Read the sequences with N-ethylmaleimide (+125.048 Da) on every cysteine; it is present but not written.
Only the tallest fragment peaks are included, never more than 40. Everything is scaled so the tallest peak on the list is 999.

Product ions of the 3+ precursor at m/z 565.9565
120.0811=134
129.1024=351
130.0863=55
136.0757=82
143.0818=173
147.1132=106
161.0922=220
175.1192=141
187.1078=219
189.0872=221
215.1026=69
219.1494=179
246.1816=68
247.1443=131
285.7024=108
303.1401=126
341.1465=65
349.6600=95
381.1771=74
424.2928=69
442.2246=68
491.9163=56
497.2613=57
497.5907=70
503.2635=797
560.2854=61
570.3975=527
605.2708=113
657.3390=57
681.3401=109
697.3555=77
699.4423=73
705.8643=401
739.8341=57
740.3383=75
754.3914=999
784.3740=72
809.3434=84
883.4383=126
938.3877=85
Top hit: STPPADGENQEPVKVK, probability 0.90
Formula: C72H118N20O27
Calculated monoisotopic mass: 1694.8475 Da
Precursor error: +0.1 ppm
Intensity explained: 65%
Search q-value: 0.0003
Order not fixed by the main ion series: S1-T2, A5-Q10, P12-K14
Explained peaks: y1 147.1132 | y2 246.1816 | y5 570.3975 | y5²⁺ 285.7024 | y6 699.4423 | y12²⁺ 657.3390 | y13²⁺ 705.8643 | y14²⁺ 754.3914 | y14³⁺ 503.2635 | b2 189.0872 | y1-H2O 129.1024 | y1-NH3 130.0863 | y13-NH3²⁺ 697.3555 | a2 161.0922 | prec-NH3³⁺ 560.2854 | PADG internal 341.1465 | PPAD internal 381.1771 | PVKV internal 424.2928

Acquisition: The biological material was derived from Drosophila melanogaster. The sample: strain: S2R+; material: cells; genotype: control knockdown (lacZ dsRNA). Proteins were subjected to digestion with trypsin. The instrument in this experiment was Q Exactive Plus; ions were fragmented by HCD.